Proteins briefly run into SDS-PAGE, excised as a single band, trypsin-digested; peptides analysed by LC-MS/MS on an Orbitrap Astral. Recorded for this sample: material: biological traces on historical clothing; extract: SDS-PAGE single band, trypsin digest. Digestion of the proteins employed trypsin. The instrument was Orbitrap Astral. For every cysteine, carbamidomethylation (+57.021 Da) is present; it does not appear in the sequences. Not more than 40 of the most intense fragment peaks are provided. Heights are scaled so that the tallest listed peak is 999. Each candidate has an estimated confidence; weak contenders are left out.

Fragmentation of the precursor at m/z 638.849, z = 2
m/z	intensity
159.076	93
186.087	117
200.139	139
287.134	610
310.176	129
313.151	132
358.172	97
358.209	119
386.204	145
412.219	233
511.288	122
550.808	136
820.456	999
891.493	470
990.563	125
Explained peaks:
y8 891.493
y9 990.563
b2 186.087
b3 287.134
b4 386.204
y3-H2O 358.209
Interpretation: GQTVGPLTFQTK, 80% / none of these, 20%